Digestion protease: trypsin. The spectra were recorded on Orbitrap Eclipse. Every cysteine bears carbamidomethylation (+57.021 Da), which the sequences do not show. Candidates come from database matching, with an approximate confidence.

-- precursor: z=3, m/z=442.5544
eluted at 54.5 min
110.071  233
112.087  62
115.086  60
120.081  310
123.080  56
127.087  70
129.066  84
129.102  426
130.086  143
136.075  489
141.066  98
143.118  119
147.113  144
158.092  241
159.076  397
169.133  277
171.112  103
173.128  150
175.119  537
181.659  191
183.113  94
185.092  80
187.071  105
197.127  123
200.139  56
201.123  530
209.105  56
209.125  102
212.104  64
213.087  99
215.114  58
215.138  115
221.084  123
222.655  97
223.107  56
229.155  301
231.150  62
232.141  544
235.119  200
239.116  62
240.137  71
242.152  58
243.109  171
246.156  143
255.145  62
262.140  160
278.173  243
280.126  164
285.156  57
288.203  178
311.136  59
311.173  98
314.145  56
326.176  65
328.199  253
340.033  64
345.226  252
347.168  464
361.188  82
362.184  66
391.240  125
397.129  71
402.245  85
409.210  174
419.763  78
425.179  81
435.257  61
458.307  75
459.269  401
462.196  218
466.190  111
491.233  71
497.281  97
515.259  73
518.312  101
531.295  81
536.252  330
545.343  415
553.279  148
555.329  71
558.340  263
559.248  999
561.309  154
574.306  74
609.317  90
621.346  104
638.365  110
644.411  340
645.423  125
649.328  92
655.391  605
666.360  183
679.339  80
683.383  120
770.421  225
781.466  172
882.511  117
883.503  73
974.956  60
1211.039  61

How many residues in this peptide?
11 residues in total.

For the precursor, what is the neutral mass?
1324.641 Da, calculated as (m/z − 1.00728) × 3.

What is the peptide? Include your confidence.
KFYNLTPDDGR
Reliability: very strong, 99%
Also possible: none found

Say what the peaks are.
112.087 → immonium R-NH3
120.081 → immonium F
136.075 → immonium Y
158.092 → y1-NH3
175.119 → y1
215.114 → y2-NH3
232.141 → y2
280.126 → y5²⁺
347.168 → y3
462.196 → y4
536.252 → b4-NH3
553.279 → b4
559.248 → y5
638.365 → a5
649.328 → b5-NH3
666.360 → b5
Probably co-isolated: DAEQTHVSLGIR (3+), giving b2 187.071, y2 288.203, y3 345.226, y4 458.307, y5 545.343, y6 644.411, y7 781.466, y8 882.511